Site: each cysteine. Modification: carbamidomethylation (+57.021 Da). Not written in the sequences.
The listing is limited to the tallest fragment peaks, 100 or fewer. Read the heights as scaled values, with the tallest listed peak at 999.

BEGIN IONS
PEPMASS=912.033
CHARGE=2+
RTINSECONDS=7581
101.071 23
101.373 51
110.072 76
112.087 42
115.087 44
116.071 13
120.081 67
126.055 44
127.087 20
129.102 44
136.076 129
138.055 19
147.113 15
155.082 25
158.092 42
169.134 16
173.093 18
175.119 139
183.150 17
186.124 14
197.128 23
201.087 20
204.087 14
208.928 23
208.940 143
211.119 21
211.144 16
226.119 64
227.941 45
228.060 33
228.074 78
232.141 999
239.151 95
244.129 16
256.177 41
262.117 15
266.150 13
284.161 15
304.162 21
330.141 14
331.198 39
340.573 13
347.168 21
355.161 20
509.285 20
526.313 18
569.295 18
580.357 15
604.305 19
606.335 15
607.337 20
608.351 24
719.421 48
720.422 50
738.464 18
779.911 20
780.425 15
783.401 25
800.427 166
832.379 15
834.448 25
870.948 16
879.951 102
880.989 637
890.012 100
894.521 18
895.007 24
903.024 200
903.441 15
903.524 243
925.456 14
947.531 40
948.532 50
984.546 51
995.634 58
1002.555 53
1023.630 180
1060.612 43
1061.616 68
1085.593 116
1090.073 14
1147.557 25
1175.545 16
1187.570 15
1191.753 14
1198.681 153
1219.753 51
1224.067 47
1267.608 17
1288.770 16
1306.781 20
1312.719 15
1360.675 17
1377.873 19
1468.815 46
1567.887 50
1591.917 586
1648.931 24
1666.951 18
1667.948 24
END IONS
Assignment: VRVNGVLTALPVSVADGR
Conf.: 99%
Modifications: none
Backbone bonds with an ion: 12 of 17
Protein: IgGFc-binding protein (FCGBP, Q9Y6R7)
Neutral mass: 1822.051 Da
Order taken from the database: V1-R2, N4-G5, A9-L10, P11-V12, V14-A15
Annotated peaks:
immonium R-NH3 112.087
internal TA-H2O 155.082
y1-NH3 158.092
internal PV-CO 169.134
internal TA 173.093
y1 175.119
internal LP-CO 183.150
internal PV 197.128
internal LP 211.144
y2 232.141
b2-NH3 239.151
b2 256.177
internal PVS-H2O 266.150
internal PVS 284.161
y3-NH3 330.141
y3 347.168
b5-NH3 509.285
b5 526.313
internal PVSVAD 569.295
y6 604.305
b6-NH3 608.351
b7 738.464
y8-NH3 783.401
y8 800.427
precursor-H2O++ 903.024
precursor-NH3++ 903.524
y10 984.546
a10 995.634
b10 1023.630
y11 1085.593
a12 1191.753
y12 1198.681
b12 1219.753
b13-H2O 1288.770
b13 1306.781
y15 1468.815
y16 1567.887
b16 1591.917
b17 1648.931
Likely co-fragmented peptide: AEYM[+15.9949]NHLIDIGVAGFR/2 at m/z 911.46, with b2 201.087, y6 606.335, y7 719.421, y8 834.448, y9 947.531, y10 1060.612

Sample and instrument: The sample was sourced from Homo sapiens. The sample: material: stimulated saliva; extract: LysC and trypsin digest; method: nano-LC C18 reversed phase, Q Exactive HF, top12 DDA HCD. The protease used was trypsin. Fragmentation method: HCD.